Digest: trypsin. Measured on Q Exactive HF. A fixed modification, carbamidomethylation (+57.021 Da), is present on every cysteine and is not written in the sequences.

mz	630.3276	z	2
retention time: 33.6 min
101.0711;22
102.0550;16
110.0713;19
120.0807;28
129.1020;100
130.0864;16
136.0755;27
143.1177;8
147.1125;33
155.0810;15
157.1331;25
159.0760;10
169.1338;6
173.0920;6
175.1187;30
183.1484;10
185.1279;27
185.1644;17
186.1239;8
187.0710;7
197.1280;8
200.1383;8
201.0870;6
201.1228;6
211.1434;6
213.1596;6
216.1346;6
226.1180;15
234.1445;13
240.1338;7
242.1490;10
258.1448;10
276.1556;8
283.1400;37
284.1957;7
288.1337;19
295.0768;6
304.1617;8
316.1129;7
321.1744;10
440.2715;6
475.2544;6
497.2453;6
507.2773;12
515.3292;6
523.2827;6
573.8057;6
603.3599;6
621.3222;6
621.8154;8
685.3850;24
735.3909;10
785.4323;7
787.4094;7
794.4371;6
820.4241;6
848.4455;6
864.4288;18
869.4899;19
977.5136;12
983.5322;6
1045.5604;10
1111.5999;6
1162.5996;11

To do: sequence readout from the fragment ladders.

For precursor m/z 630.3276 and charge 2+: neutral mass 1258.641 Da.

y series | from C-terminus | start H2O + H+ (19.018):
y1 147.1125: +128.0947 = K
y2 234.1445: +87.0320 = S
y3 321.1744: +87.0299 = S
y5 507.2773: +186.1029 = maybe S + V; order not shown
y7 735.3909: +228.1136 = maybe D + L/I, or E + V; order not shown
y8 864.4288: +129.0379 = E
y9 977.5136: +113.0848 = L/I
y11 1162.5996: +185.0860 = maybe A + N, or G + Q; order not shown
Going from the last y ion to the whole peptide (MH+): 97.05 = P

The b ions, taken from the N-terminus, build up from a proton (1.007):
b2 155.0810: +154.0737 = maybe G + P; order not shown
b3 283.1400: +128.0590 = Q

Joining the ladders at b 155.0810 and y 1162.5996: 57.03 = G

What the steps support is PGQLE[gap 228.1136][gap 186.1029]SSK; they leave the rest open. I and L are not distinguished.

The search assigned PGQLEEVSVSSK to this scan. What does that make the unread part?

The gap of 228.1136 is EV, calculated 228.111.
The gap of 186.1029 is SV, calculated 186.100.
Calculated mass 1258.640 Da; observed 1258.641 Da.

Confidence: 0.99
Fragment assignments: {"y1": 147.11, "y2": 234.14, "y3": 321.17, "y5": 507.28, "y7": 735.39, "y8": 864.43, "y9": 977.51, "y11": 1162.60, "b2": 155.08, "b3": 283.14, "y1-H2O": 129.10, "y1-NH3": 130.09, "y2-H2O": 216.13, "p-H2O(2+)": 621.32, "p-NH3(2+)": 621.82, "Imm-Q": 101.07, "Imm-E": 102.06}